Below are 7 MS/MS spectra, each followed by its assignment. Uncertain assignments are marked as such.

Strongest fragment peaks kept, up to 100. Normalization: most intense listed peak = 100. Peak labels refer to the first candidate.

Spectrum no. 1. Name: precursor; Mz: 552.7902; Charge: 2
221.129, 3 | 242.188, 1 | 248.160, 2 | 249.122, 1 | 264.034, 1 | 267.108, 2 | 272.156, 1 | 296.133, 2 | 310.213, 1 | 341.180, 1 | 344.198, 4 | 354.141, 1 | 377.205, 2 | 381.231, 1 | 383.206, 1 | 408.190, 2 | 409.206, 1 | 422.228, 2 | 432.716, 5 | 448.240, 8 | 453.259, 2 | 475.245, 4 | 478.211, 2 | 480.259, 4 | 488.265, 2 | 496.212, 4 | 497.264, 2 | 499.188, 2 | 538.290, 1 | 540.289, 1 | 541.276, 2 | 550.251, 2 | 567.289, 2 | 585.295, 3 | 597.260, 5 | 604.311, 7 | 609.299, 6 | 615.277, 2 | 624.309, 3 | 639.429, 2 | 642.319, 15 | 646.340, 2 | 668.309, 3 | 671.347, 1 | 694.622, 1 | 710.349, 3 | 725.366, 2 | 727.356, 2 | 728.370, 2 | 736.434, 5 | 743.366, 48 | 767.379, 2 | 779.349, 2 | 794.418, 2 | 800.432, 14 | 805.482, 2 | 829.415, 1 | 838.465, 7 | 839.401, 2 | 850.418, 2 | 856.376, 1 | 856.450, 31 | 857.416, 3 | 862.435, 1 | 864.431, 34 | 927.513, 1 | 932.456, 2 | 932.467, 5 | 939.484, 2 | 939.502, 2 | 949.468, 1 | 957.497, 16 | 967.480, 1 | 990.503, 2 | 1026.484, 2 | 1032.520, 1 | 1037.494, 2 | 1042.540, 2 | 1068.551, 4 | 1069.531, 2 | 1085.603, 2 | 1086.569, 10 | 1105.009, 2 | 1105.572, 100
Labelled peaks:
| m/z | ion |
|---|---|
| 221.129 | a2 |
| 248.160 | y2 |
| 249.122 | b2 |
| 296.133 | int TGH |
| 344.198 | b3-H2O |
| 377.205 | y3 |
| 448.240 | y4 |
| 567.289 | y5-H2O |
| 585.295 | y5 |
| 624.309 | y6-H2O |
| 642.319 | y6 |
| 728.370 | b7 |
| 743.366 | y7 |
| 829.415 | a8 |
| 839.401 | b8-H2O |
| 856.450 | y8 |
| 857.416 | b8 |
| 939.484 | y9-H2O |
| 957.497 | y9 |
Leading candidate: FTITGHAETK
Estimated probability: 99%
Mods: none
Elemental formula: C49H77N13O16
Residues whose order the peaks leave open: T9-K10

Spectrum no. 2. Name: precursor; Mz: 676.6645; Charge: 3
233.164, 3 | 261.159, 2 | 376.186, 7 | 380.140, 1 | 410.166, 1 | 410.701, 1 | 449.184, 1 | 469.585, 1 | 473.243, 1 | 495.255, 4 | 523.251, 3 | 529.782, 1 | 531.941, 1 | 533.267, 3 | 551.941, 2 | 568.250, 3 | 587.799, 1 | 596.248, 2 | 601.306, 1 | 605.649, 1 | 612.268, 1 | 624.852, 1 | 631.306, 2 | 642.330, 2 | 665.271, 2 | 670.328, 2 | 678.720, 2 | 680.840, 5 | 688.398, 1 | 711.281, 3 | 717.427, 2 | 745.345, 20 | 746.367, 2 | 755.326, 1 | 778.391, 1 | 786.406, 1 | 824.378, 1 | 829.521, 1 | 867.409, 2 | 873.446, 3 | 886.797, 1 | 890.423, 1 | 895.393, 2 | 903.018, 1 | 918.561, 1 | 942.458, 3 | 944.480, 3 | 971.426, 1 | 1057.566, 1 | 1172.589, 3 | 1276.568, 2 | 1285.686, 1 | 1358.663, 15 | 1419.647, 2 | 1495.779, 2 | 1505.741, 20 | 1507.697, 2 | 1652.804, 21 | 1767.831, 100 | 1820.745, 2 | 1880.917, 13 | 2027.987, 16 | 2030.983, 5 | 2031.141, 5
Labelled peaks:
| m/z | ion |
|---|---|
| 233.164 | a2 |
| 261.159 | b2 |
| 376.186 | b3 |
| 449.184 | int FWD |
| 523.251 | b4 |
| 533.267 | y4 |
| 596.248 | int DFFW |
| 642.330 | b10^2 |
| 670.328 | b5 |
| 745.345 | y6 |
| 873.446 | y7 |
| 944.480 | y8 |
| 971.426 | b7 |
| 1057.566 | y9 |
| 1172.589 | y10 |
| 1358.663 | y11 |
| 1505.741 | y12 |
| 1652.804 | y13 |
| 1767.831 | y14 |
| 1880.917 | y15 |
| 2027.987 | p |
Leading candidate: FLDFFWDIAKPDQETR
Estimated probability: 99%
Mods: none
Elemental formula: C96H134N22O27
Residues whose order the peaks leave open: P11-D12, Q13-R16

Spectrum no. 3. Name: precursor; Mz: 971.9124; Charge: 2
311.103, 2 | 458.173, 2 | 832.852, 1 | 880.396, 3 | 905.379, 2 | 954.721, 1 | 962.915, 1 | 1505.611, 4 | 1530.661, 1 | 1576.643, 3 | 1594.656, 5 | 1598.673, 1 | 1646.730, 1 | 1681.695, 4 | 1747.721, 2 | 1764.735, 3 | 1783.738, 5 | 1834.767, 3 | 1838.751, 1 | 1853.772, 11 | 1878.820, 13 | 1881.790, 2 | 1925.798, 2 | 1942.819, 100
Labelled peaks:
| m/z | ion |
|---|---|
| 311.103 | b2 |
| 458.173 | b3 |
| 880.396 | b7 |
| 962.915 | p-H2O^2 |
| 1505.611 | b13-H2O |
| 1530.661 | b14-CH4SO |
| 1576.643 | b14-H2O |
| 1594.656 | b14 |
| 1681.695 | b15 |
| 1764.735 | b16-H2O |
| 1853.772 | b17 |
| 1942.819 | p |
Leading candidate: M[Oxidation]YFLTAHHC[Carbamidomethyl]GMGTASTAA
Estimated probability: 90%
Mods: oxidation on M1 and carbamidomethylation on C9
Elemental formula: C82H123N23O26S3
Residues whose order the peaks leave open: M1-Y2, L4-H7, H8-A14, T16-A17

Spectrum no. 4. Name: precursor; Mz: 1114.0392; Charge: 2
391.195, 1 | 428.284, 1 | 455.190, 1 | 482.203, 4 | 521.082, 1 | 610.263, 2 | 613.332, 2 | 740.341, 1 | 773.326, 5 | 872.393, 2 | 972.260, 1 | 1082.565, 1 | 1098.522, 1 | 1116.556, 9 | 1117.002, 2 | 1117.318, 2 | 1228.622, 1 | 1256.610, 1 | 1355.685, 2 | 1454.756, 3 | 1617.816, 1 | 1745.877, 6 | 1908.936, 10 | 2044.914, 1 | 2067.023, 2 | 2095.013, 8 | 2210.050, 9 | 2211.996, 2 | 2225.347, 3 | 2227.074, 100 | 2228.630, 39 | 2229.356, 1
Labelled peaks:
| m/z | ion |
|---|---|
| 482.203 | y3 |
| 610.263 | y4 |
| 773.326 | y5 |
| 872.393 | y6 |
| 1228.622 | a11 |
| 1256.610 | b11 |
| 1355.685 | b12 |
| 1454.756 | b13 |
| 1617.816 | b14 |
| 1745.877 | b15 |
| 1908.936 | b16 |
| 2067.023 | a17 |
| 2095.013 | b17 |
| 2227.074 | p |
Leading candidate: GPVHLVHSENWVVYQYWN
Estimated probability: 90%
Mods: none
Elemental formula: C106H143N27O27
Residues whose order the peaks leave open: G1-W11

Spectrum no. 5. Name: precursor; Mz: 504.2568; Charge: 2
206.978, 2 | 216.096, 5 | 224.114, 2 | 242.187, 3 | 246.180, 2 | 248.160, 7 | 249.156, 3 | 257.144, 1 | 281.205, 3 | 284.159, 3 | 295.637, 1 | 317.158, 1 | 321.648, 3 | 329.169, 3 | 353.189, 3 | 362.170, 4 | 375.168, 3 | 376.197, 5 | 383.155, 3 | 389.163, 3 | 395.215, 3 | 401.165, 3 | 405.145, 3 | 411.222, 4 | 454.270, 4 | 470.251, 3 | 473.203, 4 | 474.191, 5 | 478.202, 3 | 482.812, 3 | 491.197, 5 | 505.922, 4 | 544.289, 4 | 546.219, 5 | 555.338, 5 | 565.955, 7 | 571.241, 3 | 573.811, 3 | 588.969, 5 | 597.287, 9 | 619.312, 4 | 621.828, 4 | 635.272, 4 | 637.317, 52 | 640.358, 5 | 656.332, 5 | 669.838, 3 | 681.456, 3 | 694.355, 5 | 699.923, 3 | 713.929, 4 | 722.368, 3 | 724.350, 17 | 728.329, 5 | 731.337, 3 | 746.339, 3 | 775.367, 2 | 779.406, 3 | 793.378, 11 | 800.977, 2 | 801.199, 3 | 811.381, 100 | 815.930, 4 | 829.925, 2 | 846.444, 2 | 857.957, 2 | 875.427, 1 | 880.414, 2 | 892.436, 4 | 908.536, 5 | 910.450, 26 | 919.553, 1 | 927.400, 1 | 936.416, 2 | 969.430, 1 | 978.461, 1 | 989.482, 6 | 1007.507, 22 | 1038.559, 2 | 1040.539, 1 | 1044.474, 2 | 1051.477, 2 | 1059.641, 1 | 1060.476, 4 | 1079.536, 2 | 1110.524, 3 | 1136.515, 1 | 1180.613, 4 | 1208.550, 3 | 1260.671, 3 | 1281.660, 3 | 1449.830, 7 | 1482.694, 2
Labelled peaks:
| m/z | ion |
|---|---|
| 248.160 | y2 |
| 284.159 | b3 |
| 401.165 | int SSPE |
| 411.222 | y3 |
| 597.287 | b6 |
| 619.312 | y5-H2O |
| 637.317 | y5 |
| 724.350 | y6 |
| 793.378 | y7-H2O |
| 811.381 | y7 |
| 892.436 | y8-H2O |
| 910.450 | y8 |
| 1007.507 | p |
Leading candidate: PVSSPEYTK
Estimated probability: 99%
Mods: none
Elemental formula: C45H70N10O16
Residues whose order the peaks leave open: P5-E6, T8-K9

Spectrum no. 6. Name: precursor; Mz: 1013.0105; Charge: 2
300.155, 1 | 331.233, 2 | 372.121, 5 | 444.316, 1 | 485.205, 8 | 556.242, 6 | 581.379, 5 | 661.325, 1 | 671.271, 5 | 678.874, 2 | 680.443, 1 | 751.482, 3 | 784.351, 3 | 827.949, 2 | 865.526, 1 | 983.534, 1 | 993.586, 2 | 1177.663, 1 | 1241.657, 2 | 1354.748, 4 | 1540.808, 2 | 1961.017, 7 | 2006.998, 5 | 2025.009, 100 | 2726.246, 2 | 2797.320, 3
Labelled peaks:
| m/z | ion |
|---|---|
| 300.155 | int LAD |
| 331.233 | y3 |
| 372.121 | b3 |
| 444.316 | y4 |
| 485.205 | b4 |
| 556.242 | b5 |
| 581.379 | y5 |
| 671.271 | b6 |
| 680.443 | y6 |
| 751.482 | y7 |
| 784.351 | b7 |
| 865.526 | y8 |
| 993.586 | y9 |
| 1177.663 | y11-CH4SO |
| 1241.657 | y11 |
| 1354.748 | y12 |
| 1540.808 | y14 |
| 2025.009 | p |
Leading candidate: C[Pyro-carbamidomethyl]VELADLM[Oxidation]TQNAVHLAIK
Estimated probability: 70%

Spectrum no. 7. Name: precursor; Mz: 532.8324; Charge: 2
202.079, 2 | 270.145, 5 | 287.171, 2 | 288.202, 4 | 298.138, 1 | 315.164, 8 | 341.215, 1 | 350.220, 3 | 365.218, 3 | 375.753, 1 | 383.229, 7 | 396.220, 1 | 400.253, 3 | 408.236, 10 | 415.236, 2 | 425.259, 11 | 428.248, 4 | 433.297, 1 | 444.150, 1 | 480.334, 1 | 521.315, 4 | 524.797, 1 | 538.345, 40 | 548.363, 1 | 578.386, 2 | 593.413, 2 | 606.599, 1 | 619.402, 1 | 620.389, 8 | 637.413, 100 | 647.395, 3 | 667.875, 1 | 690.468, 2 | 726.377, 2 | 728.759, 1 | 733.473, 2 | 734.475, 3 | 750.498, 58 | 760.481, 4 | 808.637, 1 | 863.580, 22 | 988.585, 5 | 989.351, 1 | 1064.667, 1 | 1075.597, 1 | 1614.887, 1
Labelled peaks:
| m/z | ion |
|---|---|
| 202.079 | b2 |
| 287.171 | a3 |
| 288.202 | y2 |
| 298.138 | b3-NH3 |
| 315.164 | b3 |
| 341.215 | int NLI |
| 350.220 | int VLH |
| 375.753 | y6^2 |
| 400.253 | a4 |
| 408.236 | y3-NH3 |
| 425.259 | y3 |
| 428.248 | b4 |
| 521.315 | y4-NH3 |
| 538.345 | y4 |
| 620.389 | y5-NH3 |
| 637.413 | y5 |
| 733.473 | y6-NH3 |
| 750.498 | y6 |
| 863.580 | y7 |
Leading candidate: SNLIVLHLR
Estimated probability: 99%
Mods: none
Elemental formula: C48H85N15O12
Residues whose order the peaks leave open: S1-N2, L8-R9

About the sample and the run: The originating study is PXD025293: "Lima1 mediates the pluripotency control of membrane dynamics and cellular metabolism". Taxonomy: Mus musculus. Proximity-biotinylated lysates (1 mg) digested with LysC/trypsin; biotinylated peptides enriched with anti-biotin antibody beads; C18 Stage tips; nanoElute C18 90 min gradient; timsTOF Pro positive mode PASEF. The enzyme used for digestion was trypsin. Instrument: timsTOF Pro. Charge deconvolution was applied to those fragments whose charge was readable.